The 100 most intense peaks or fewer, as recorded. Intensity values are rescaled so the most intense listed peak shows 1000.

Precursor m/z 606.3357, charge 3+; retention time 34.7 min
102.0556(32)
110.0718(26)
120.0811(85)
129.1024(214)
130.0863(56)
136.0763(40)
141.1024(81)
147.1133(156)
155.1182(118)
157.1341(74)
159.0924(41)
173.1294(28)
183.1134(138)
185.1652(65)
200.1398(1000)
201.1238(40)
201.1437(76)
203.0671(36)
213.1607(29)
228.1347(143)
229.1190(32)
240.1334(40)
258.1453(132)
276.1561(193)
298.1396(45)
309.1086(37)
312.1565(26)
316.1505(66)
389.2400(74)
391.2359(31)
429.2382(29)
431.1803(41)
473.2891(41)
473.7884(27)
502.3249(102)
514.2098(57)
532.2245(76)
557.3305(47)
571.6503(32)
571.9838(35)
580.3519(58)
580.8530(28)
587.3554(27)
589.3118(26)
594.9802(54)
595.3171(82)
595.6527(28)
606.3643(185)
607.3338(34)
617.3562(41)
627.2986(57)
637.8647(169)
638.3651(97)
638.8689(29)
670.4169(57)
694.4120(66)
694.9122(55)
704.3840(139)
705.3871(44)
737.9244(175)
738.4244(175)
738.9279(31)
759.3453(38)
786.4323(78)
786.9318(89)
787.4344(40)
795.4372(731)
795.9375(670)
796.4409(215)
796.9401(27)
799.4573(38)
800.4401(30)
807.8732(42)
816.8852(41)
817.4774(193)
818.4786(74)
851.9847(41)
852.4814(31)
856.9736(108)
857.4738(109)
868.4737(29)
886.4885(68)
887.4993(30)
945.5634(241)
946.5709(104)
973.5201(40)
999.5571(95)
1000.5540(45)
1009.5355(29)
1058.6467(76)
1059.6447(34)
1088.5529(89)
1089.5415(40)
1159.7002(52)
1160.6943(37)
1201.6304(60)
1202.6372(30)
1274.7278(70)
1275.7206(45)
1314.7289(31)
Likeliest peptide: NIDSIDTIKLSDIIEK - 99%
Mods: none
Share of listed intensity explained: 71%
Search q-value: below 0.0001
Protein match: Replication factor A1 (MMP0122, Q6M0Z6)
Location: 26-41
Measured neutral mass: 1815.985 Da
Residues the ladder does not order: K9-L10
Peaks accounted for: 102.0556 -> E immonium, 129.1024 -> y(1)-H2O, 130.0863 -> y(1)-NH3, 147.1133 -> y(1), 173.1294 -> int SI-CO, 183.1134 -> int SI-H2O, 200.1398 -> a(2), 201.1238 -> int SI, 201.1437 -> a(2) 13C, 203.0671 -> int DS, 228.1347 -> b(2), 229.1190 -> int ID, 258.1453 -> y(2)-H2O, 276.1561 -> y(2), 298.1396 -> int IDS-H2O, 316.1505 -> int IDS, 389.2400 -> y(3), 429.2382 -> int IDSI, 431.1803 -> int DSID, 473.2891 -> y(8)^2, 473.7884 -> y(8)^2 13C, 502.3249 -> y(4), 580.3519 -> y(10)^2, 580.8530 -> y(10)^2 13C, 617.3562 -> y(5), 637.8647 -> y(11)^2, 638.3651 -> y(11)^2 13C, 638.8689 -> y(11)^2 13C2, 694.4120 -> y(12)^2, 694.9122 -> y(12)^2 13C, 704.3840 -> y(6), 705.3871 -> y(6) 13C, 737.9244 -> y(13)^2, 738.4244 -> y(13)^2 13C, 738.9279 -> y(13)^2 13C2, 786.4323 -> y(14)-H2O^2, 786.9318 -> y(14)-NH3^2, 787.4344 -> y(14)-NH3^2 13C, 795.4372 -> y(14)^2, 795.9375 -> y(14)^2 13C, 796.4409 -> y(14)^2 13C2, 796.9401 -> y(14)^2 13C3, 799.4573 -> y(7)-H2O, 800.4401 -> y(7)-NH3, 851.9847 -> y(15)^2, 852.4814 -> y(15)^2 13C, 945.5634 -> y(8), 946.5709 -> y(8) 13C, 1058.6467 -> y(9), 1059.6447 -> y(9) 13C, 1159.7002 -> y(10), 1160.6943 -> y(10) 13C, 1274.7278 -> y(11), 1275.7206 -> y(11) 13C

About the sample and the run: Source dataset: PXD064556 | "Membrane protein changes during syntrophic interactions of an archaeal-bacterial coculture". Species in the dataset: Nitratidesulfovibrio vulgaris str. Hildenborough and Methanococcus maripaludis S2. Conditions of this sample: treatment: monoculture; material: whole cells; medium: CCMA medium, anaerobic, 37 °C; time: stationary phase. Digested with trypsin. The instrument in this experiment was Orbitrap Exploris 480; ions were fragmented by HCD.